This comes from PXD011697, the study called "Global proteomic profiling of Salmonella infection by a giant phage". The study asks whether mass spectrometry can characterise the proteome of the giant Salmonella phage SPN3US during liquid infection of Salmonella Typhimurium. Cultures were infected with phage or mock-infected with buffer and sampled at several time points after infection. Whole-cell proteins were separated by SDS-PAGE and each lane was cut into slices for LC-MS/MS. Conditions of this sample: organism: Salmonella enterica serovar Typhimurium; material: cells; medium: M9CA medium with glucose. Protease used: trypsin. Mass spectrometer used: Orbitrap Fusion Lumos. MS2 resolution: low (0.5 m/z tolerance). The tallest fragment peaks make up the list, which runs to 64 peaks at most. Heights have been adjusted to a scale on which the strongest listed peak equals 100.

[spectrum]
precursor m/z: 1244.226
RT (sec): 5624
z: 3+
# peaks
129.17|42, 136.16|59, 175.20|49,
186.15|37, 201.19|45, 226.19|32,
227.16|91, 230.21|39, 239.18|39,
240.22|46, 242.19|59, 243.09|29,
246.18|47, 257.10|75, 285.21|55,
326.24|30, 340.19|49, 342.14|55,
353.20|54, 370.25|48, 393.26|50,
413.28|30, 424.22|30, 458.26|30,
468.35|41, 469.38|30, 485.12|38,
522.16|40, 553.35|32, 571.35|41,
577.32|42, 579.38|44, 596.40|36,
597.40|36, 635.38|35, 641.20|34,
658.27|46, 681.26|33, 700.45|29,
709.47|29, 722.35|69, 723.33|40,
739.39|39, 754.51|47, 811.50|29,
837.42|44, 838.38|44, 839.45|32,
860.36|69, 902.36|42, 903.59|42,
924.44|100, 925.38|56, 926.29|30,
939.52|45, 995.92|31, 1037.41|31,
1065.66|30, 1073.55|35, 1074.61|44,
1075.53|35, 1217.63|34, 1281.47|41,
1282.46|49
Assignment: NAVM(ox)VAHYYTDPEIQQLAEETGGC(cam)ISDSLEM(ox)AR
Estimated confidence: 99%
Modified residues: oxidation on M4, carbamidomethylation on C24 and oxidation on M31 | Molecular formula: C156H244N42O58S3 | Intensity explained: 33% | Cleavages seen: 15 of 32 | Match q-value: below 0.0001 | Stretches of unproven order: N1-A2, M4-H7, T10-E13, I14-C24
Fragment annotation: 136.16 (Imm-Y), 175.20 (y1), 186.15 (b2), 246.18 (y2), 285.21 (b3), 370.25 (b7²⁺), 393.26 (y3), 522.16 (y4), 635.38 (y5), 722.35 (y6), 723.33 (y6 13C), 739.39 (b7), 754.51 (b13²⁺), 837.42 (y7), 902.36 (b8), 924.44 (y8), 925.38 (y8 13C), 1037.41 (y9), 1065.66 (b9)